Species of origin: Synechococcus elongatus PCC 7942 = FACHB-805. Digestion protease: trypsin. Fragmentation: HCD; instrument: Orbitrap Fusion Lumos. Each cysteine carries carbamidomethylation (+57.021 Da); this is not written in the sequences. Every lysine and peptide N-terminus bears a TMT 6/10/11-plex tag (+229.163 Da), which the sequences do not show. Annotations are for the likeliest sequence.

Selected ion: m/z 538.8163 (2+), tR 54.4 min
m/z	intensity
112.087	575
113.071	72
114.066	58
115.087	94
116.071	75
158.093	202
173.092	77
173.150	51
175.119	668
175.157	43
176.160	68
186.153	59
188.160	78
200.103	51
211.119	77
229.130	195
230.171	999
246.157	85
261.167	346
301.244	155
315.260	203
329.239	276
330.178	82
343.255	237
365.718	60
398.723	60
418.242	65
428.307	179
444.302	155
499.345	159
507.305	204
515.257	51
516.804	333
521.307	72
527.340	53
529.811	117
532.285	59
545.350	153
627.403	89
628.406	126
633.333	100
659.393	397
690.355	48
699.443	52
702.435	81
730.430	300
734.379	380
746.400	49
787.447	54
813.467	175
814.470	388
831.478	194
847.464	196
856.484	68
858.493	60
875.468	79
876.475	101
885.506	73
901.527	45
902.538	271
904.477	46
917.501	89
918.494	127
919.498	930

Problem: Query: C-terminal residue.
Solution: Arginine (R)

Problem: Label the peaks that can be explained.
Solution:
175.119  y1
246.157  y2
418.242  y4
532.285  y5
633.333  y6
734.379  y7
343.255  b1
444.302  b2
545.350  b3
659.393  b4
730.430  b5
831.478  b6
158.093  y1-NH3
229.130  y2-NH3
330.178  y3-NH3
515.257  y5-NH3
527.340  b3-H2O
813.467  b6-H2O
315.260  a1
702.435  a5
529.811  p-H2O(2+)
173.092  internal-AT
112.087  R-NH3 immonium
230.171  whole tag

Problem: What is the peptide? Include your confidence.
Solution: LTTNATAR
Match probability: 99%